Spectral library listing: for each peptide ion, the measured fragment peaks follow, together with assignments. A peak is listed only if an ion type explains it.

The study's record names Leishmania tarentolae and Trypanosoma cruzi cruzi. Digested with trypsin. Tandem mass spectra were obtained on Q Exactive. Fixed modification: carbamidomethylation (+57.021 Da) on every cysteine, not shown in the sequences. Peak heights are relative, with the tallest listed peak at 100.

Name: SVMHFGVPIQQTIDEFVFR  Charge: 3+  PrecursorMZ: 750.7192
(159.112,4) = a2
(175.118,12) = y1
(183.149,21) = internal PI-CO
(187.144,8) = internal TI-CO
(211.144,10) = internal PI
(215.138,3) = internal TI
(257.124,5) = internal QQ
(269.105,3) = internal MH
(285.134,3) = internal HF
(305.161,4) = y2-NH3
(322.186,13) = y2
(339.202,18) = internal PIQ
(392.146,3) = internal DEF
(416.173,3) = internal MHF
(421.256,8) = y3
(427.212,4) = a4
(428.213,22) = b8 2+
(441.224,8) = internal HFGV
(455.207,13) = b4
(467.261,7) = internal PIQQ
(568.324,20) = y4
(568.788,3) = y9-H2O 2+
(574.277,4) = a5
(602.271,11) = b5
(632.820,8) = y10-H2O 2+
(641.286,4) = b6-H2O
(659.296,24) = b6
(679.355,4) = y5-H2O
(697.366,35) = y5
(730.371,18) = a7
(740.355,7) = b7-H2O
(746.893,3) = y12 2+
(758.365,100) = b7
(812.393,65) = y6
(855.415,7) = b8
(925.476,41) = y7
(940.505,7) = a9
(968.502,26) = b9
(1026.524,46) = y8
(1096.557,13) = b10
(1136.571,10) = y9-H2O
(1137.562,18) = y9-NH3
(1154.581,33) = y9
(1265.612,12) = y10-NH3
(1282.643,12) = y10
Estimated confidence: confident, 99%

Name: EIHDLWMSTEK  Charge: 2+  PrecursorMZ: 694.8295
(102.055,13) = a1
(104.053,8) = Imm-M
(110.071,100) = Imm-H
(129.102,34) = y1-H2O
(130.086,27) = y1-NH3
(147.113,36) = y1
(159.091,13) = Imm-W
(215.138,55) = a2
(243.133,4) = b2
(251.149,10) = internal IH
(253.093,36) = internal HD
(258.144,25) = y2-H2O
(276.155,15) = y2
(300.171,4) = internal LW
(318.127,5) = internal WM
(359.191,5) = y3-H2O
(362.182,33) = b3-H2O
(366.177,13) = internal IHD
(377.202,18) = y3
(380.192,32) = b3
(415.198,12) = internal DLW
(446.223,4) = y4-H2O
(464.236,35) = y4
(477.209,36) = b4-H2O
(495.219,25) = b4
(546.236,4) = internal DLWM
(552.257,6) = internal HDLW
(564.759,6) = y9-H2O 2+
(573.765,92) = y9 2+
(590.294,22) = b5-H2O
(595.275,35) = y5
(608.301,20) = b5
(630.311,5) = y10 2+
(685.824,26) = parent-H2O 2+
(776.371,7) = b6-H2O
(781.353,35) = y6
(794.378,13) = b6
(894.439,34) = y7
(907.409,5) = b7-H2O
(925.416,9) = b7
(1009.463,77) = y8
(1146.520,30) = y9
Estimated confidence: confident, 99%

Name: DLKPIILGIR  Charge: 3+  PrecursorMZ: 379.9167
(84.081,13) = Imm-K-NH3
(86.097,100) = Imm-L/I
(143.118,5) = internal LG-CO
(158.092,3) = y1-NH3
(171.113,2) = internal LG
(175.119,8) = y1
(183.150,2) = internal PI-CO
(201.123,7) = a2
(211.143,3) = internal PI
(271.177,3) = y2-NH3
(288.204,2) = y2
(324.228,2) = internal PII
(328.199,3) = y3-NH3
(339.202,3) = b3-H2O
(339.239,3) = internal LKP
(345.224,28) = y3
(458.309,27) = y4
(567.352,14) = b5
(571.389,2) = y5
(680.433,5) = b6
Estimated confidence: confident, 99%